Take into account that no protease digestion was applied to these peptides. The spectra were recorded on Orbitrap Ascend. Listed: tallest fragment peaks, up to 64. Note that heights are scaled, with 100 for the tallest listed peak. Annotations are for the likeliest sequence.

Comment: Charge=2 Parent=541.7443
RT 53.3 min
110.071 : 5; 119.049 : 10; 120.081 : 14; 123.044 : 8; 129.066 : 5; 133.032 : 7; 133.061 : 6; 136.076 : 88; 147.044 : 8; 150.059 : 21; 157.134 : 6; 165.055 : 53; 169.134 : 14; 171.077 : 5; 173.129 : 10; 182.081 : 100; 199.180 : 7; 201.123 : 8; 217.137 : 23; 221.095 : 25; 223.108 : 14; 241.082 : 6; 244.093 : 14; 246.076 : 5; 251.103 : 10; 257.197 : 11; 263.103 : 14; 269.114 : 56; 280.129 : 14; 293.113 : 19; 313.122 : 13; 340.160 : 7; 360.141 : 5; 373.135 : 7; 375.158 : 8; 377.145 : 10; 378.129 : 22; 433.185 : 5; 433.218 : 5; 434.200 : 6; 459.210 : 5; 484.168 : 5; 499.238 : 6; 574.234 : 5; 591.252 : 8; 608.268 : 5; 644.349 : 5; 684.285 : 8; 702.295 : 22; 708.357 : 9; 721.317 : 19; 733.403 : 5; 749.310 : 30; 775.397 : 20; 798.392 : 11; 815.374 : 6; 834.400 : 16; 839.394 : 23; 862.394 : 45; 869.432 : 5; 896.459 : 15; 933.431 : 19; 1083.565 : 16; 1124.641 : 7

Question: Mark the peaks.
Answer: b7+ = 862.394; b6+ = 749.310; y2+ = 221.095; y7+ = 839.394; y1+ = 150.059; y7-CH4SO+ = 775.397; a6+ = 721.317; b8+ = 933.431; a7+ = 834.400; b2+ = 244.093; b7-CH4SO+ = 798.392; y6+ = 708.357; b6++ = 375.158; b8-CH4SO+ = 869.432

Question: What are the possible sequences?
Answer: DQMM(+15.99)RAIAM, probable, 95% or DQM(+15.99)MRAIAM, outside chance, 5%
The fragments leave the site open.